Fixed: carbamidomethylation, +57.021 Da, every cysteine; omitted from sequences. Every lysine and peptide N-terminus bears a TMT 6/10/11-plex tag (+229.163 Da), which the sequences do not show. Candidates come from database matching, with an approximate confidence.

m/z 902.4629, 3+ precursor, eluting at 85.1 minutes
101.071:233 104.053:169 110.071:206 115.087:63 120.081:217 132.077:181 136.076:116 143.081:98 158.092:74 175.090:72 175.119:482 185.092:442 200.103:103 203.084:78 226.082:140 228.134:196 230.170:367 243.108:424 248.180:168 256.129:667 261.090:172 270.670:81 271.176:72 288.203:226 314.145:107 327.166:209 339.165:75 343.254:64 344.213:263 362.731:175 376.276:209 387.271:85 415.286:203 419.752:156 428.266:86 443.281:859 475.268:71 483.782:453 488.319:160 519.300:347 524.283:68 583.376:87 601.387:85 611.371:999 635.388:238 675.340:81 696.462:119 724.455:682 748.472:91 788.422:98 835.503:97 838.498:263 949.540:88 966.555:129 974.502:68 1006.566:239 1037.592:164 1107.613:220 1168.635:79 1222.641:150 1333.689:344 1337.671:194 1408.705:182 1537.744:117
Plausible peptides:
1. NVPAINQAMEADDTGNSIFTVLR: 0.99
PTMs: only the fixed ones | Theoretical neutral mass: 2704.3693 Da | Explained intensity: 65% | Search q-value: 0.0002 | Measured neutral mass: 2704.367 Da
Ions assigned: 175.119 (y1) | 288.203 (y2) | 387.271 (y3) | 488.319 (y4) | 635.388 (y5) | 748.472 (y6) | 835.503 (y7) | 949.540 (y8) | 1006.566 (y9) | 1107.613 (y10) | 1222.641 (y11) | 1337.671 (y12) | 1408.705 (y13) | 1537.744 (y14) | 344.213 (b1) | 443.281 (b2) | 611.371 (b4) | 724.455 (b5) | 838.498 (b6) | 966.555 (b7) | 1037.592 (b8) | 1168.635 (b9) | 158.092 (y1-NH3) | 271.176 (y2-NH3) | 415.286 (a2) | 583.376 (a4) | 696.462 (a5) | 175.090 (int(AM-CO)) | 200.103 (int(QA)) | 203.084 (int(AM)) | 228.134 (int(IN)) | 243.108 (int(NQ)) | 261.090 (int(ME)) | 314.145 (int(NQA)) | 524.283 (int(PAINQ)) | 101.071 (Q immonium) | 104.053 (M immonium) | 120.081 (F immonium) | 230.170 (intact tag)

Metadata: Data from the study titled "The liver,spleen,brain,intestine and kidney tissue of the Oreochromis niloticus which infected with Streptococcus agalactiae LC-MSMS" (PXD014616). Source organism: Oreochromis niloticus niloticus. Conditions of this sample: fraction: 10. Proteins were cut into peptides with trypsin. The instrument in this experiment was Q Exactive; ions were fragmented by HCD.